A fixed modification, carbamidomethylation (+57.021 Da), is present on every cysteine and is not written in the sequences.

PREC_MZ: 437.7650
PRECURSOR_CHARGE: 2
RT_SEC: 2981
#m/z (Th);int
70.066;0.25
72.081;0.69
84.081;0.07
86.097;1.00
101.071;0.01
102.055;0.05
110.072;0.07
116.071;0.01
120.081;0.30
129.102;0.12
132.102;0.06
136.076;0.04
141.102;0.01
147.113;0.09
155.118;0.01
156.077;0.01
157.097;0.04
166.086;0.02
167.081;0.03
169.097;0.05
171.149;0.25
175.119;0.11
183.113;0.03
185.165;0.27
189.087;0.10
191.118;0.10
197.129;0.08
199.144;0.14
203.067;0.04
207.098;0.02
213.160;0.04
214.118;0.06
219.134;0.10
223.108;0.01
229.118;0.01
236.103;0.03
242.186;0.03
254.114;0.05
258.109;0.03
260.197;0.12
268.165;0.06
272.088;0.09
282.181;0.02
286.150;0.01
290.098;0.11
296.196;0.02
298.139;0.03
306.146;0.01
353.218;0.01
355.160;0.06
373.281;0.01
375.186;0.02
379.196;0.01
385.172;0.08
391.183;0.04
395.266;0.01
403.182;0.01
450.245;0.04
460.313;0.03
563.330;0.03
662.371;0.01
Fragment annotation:
  147.113 y1 +K
  260.197 y2 +L
  373.281 y3 +L
  460.313 y4 +S
  662.371 y6 +SD
  213.160 b2 +LV
  129.102 y1-H2O
  242.186 y2-H2O
  282.181 b3-H2O
  185.165 a2
  203.067 internal-SD
  272.088 internal-SDS-H2O
  290.098 internal-SDS
  403.182 internal-SDSL
  72.081 imm(V)
  84.081 imm(K-NH3)
  86.097 imm(L/I)
Best candidate: LVSDSLLK
Posterior probability: 90%
Alternatives: DSIVSLIK 5%
PTMs: none; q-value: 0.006; From protein: Chromatin structure-remodeling complex protein RSC58 (RSC58, Q07979); Location: 418-425; Residues the ladder does not order: L1-V2, S3-D4

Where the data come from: The sample originates from Saccharomyces cerevisiae. Conditions of this sample: medium: YPD. The digesting enzyme was trypsin. The mass spectrometer was Q Exactive HF.